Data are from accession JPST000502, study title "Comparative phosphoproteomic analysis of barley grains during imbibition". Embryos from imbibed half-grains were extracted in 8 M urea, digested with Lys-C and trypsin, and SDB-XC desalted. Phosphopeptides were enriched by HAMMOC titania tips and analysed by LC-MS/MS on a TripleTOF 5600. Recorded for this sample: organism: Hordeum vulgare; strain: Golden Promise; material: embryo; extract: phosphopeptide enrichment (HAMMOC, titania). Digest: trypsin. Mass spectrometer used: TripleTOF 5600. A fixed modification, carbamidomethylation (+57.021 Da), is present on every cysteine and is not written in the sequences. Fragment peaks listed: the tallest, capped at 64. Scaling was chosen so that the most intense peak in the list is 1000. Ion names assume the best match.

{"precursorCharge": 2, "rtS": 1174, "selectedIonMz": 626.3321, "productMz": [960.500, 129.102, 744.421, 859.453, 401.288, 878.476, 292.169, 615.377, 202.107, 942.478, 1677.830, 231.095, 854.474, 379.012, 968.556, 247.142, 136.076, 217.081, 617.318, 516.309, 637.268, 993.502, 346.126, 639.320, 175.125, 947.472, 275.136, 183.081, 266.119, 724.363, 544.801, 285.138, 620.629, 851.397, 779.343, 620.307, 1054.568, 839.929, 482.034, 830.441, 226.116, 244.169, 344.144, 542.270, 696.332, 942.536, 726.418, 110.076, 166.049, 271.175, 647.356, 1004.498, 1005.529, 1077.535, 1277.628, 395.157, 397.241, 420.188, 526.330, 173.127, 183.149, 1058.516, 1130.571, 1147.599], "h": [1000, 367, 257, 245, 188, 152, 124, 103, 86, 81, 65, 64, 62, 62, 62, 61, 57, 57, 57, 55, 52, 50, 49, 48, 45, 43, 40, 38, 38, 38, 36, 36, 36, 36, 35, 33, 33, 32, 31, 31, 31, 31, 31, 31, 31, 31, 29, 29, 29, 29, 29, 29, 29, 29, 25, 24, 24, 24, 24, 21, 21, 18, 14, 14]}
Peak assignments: 136.076 = Imm-Y, 217.081 = int(TD), 271.175 = y2-NH3, 275.136 = b2-NH3, 292.169 = b2, 344.144 = int(DEV), 346.126 = int(TDE), 401.288 = y3, 516.309 = y4, 544.801 = y9++, 615.377 = y5, 617.318 = prec-H2O++, 726.418 = y6-H2O, 744.421 = y6, 859.453 = y7, 942.478 = y8-H2O, 960.500 = y8, 1077.535 = b9
Hits:
1. YKTDEVDLLR (99%)
Chemical formula: C55H90N14O19 | Theoretical neutral mass: 1250.6507 Da | Bonds covered: 8 of 9 | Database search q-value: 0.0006 | Precursor neutral mass: 1250.650 Da | Residues whose order the peaks leave open: none